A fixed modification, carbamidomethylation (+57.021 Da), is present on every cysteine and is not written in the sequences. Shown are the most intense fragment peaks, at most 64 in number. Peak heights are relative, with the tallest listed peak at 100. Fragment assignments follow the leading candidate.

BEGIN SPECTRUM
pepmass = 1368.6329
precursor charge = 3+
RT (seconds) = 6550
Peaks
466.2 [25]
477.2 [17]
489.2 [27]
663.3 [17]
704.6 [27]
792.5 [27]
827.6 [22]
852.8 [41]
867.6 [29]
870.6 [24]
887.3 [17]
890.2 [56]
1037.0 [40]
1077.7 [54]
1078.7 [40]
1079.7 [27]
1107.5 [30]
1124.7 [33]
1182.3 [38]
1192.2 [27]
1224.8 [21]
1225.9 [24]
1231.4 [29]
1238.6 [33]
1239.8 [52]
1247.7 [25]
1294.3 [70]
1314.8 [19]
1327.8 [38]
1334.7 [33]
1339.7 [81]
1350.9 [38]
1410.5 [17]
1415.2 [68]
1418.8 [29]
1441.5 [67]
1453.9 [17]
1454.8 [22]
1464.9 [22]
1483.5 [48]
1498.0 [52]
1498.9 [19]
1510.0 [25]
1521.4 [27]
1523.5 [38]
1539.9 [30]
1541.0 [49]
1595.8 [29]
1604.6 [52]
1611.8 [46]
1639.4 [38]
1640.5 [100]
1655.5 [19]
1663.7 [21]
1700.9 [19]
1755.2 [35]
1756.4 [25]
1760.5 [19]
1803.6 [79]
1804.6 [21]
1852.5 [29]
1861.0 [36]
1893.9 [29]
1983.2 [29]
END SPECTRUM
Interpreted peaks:
y6 704.6
y9 1077.7
y10 1224.8
y11 1339.7
y16 1755.2
y21^2+ 1182.3
y25^2+ 1418.8
y29^2+ 1639.4
b8 827.6
b23^2+ 1247.7
b31^2+ 1700.9
y9 iso1 1078.7
Match: SLGQNPTEAELQDMINEVDQDGSGTIDFPEFLTLMAR with a sodium ion in place of a proton (+21.982 Da) (unlocalised)
Assignment confidence: 0.40

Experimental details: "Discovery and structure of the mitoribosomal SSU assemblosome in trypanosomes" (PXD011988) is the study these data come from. Source organism: Trypanosoma brucei brucei TREU927. Reduction (TCEP), alkylation (iodoacetamide), Lys-C and trypsin digestion, Sep-Pak tC18 cleanup; LC-MS/MS on LTQ Orbitrap Elite, 120,000 resolution MS1, ion trap fragmentation. The sample: strain: TREU927; material: affinity-purified mitoribosomal small subunit assembly intermediate. For digestion, trypsin was used. MS used: LTQ Orbitrap Elite. Fragment tolerance: 0.5 m/z.